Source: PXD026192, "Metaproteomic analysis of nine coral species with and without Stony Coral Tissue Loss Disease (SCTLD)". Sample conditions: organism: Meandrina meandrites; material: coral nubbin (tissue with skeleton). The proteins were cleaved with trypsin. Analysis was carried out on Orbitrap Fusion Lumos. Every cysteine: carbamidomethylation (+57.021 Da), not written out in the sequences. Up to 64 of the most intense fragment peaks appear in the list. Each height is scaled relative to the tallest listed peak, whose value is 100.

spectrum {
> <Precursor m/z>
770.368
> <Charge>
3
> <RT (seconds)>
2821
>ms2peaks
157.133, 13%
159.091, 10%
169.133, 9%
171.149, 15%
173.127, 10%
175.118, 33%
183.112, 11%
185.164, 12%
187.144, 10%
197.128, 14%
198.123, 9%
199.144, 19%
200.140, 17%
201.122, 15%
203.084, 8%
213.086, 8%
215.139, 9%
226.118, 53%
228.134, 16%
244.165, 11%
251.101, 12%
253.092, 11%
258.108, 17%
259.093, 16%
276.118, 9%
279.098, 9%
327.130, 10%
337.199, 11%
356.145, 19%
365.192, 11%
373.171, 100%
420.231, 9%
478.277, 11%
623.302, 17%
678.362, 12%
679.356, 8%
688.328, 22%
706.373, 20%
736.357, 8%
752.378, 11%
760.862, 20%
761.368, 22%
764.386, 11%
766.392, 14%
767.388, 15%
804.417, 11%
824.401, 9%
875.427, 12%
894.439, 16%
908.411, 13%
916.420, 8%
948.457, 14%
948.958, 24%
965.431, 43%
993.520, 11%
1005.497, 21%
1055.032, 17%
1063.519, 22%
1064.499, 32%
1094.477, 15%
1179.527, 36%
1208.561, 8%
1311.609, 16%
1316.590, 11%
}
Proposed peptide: GLGHLMGLDVHDVGGYPEGTER
ID confidence: confident
Alternative assignments: n/a
Mods: none
Chemical formula: C99H153N29O33S
Calculated monoisotopic mass: 2308.0906 Da
Share of listed intensity explained: 29%
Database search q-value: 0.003
Precursor neutral mass: 2308.082 Da
Order not shown by the fragments: G1-G3, M6-D9, G15-Y16, P17-E21
Matched peaks: 175.118 y(1)+, 688.328 y(6)+, 908.411 y(8)+, 965.431 y(9)+, 1064.499 y(10)+, 1179.527 y(11)+, 1316.590 y(12)+, 916.420 y(17)++, 228.134 b(3)+, 365.192 b(4)+, 478.277 b(5)+, 894.439 b(9)+, 993.520 b(10)+, 623.302 b(12)++, 200.140 a(3)+, 337.199 a(4)+